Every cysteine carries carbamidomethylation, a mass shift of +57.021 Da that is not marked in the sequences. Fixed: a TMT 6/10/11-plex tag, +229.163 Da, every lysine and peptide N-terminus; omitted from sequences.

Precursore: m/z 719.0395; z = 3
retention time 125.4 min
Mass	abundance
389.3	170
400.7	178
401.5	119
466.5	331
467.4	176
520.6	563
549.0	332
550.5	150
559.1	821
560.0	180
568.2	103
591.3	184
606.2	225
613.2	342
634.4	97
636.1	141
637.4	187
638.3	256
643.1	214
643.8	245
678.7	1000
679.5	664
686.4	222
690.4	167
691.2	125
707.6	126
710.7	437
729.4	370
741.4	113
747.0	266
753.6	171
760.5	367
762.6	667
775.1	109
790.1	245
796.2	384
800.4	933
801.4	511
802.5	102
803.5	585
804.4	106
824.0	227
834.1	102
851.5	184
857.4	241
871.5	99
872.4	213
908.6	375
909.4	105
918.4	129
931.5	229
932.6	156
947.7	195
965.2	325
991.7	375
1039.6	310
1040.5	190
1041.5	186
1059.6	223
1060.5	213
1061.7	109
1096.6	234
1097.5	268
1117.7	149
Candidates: {"TIVADAMQGPAAYSDLFR": "near certain, 99%"}
Modified residues: only the fixed ones
Calculated monoisotopic mass: 2154.0982 Da
Mass error: -0.7 ppm
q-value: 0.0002
Protein's organism: Homo sapiens
Neutral mass: 2154.097 Da
Order taken from the database: T1-D5, A6-M7, P10-A11, D15-R18
Identified fragments: 637.4 is y5 | 800.4 is y6 +Y | 871.5 is y7 +A | 1039.6 is y9 +PA | 520.6 is y9^2+ | 1096.6 is y10 +G | 549.0 is y10^2+ | 613.2 is y11^2+ +Q | 729.4 is b5 | 931.5 is b7 +AM | 1059.6 is b8 +Q | 559.1 is b9^2+ +G | 643.1 is b11^2+ +PA | 803.5 is b14^2+ +AYS | 908.6 is b16-18^2+ | 400.7 is y6^2+ or b6^2+ | 678.7 is b12^2+ or y12^2+ | 801.4 is y6 13C | 932.6 is b7 13C | 1040.5 is y9 13C

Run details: The sample was taken from Homo sapiens. Conditions of this sample: fraction: 17. Proteins were digested with trypsin. Instrument: Orbitrap Fusion Lumos (fragmentation by CID). Low-resolution MS/MS; allow 0.5 m/z on fragment masses.